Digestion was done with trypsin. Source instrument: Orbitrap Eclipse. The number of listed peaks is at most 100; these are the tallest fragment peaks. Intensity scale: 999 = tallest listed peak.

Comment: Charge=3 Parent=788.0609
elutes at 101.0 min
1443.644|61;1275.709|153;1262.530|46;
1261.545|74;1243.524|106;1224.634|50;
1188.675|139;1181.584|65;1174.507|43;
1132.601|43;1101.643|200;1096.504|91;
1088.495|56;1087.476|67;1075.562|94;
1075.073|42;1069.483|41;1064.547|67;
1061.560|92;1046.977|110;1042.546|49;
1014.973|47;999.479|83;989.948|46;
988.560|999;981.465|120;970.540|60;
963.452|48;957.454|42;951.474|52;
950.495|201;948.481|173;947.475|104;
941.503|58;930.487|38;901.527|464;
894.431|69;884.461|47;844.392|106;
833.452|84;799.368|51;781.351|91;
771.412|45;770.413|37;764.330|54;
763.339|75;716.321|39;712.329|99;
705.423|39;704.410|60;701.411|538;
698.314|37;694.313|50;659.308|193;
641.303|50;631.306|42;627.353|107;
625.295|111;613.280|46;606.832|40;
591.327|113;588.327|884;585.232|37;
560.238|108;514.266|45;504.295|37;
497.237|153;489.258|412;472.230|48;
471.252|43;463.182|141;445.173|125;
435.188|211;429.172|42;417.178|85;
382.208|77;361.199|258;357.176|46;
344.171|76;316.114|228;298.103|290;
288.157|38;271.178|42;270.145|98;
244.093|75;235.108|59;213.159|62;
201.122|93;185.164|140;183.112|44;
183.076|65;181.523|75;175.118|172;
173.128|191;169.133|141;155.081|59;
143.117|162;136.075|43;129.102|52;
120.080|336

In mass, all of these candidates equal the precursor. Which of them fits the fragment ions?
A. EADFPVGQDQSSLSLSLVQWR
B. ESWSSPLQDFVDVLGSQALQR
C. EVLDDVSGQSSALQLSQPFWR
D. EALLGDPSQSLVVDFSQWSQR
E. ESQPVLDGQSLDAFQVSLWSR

Selected: A, EADFPVGQDQSSLSLSLVQWR.

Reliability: 99%
Marked peaks: {"Imm-F": 120.08, "internal SL-CO": 173.13, "y1+": 175.12, "b2-H2O+": 183.08, "internal SL-H2O": 183.11, "internal LV-CO": 185.16, "internal SL": 201.12, "internal LV": 213.16, "internal QD": 244.09, "internal SSL-H2O": 270.15, "internal SSL": 288.16, "b3-H2O+": 298.10, "b3+": 316.11, "y2-NH3+": 344.17, "y2+": 361.20, "internal PVGQ": 382.21, "internal GQDQ": 429.17, "a4+": 435.19, "b4-H2O+": 445.17, "b4+": 463.18, "y3-NH3+": 472.23, "y3+": 489.26, "internal PVGQD": 497.24, "b5+": 560.24, "y4+": 588.33, "internal PVGQDQ": 625.30, "a6+": 631.31, "b6-H2O+": 641.30, "b6+": 659.31, "b7-H2O+": 698.31, "y5+": 701.41, "b7+": 716.32, "y6-NH3+": 771.41, "b8+": 844.39, "y7+": 901.53, "y17-H2O++": 941.50, "y17++": 950.50, "y8-H2O+": 970.54, "y8+": 988.56, "b10+": 1087.48, "y9+": 1101.64, "b11+": 1174.51, "prec++": 1181.58, "y10+": 1188.68, "b12-H2O+": 1243.52, "b12+": 1261.55, "y11+": 1275.71, "b14-H2O+": 1443.64}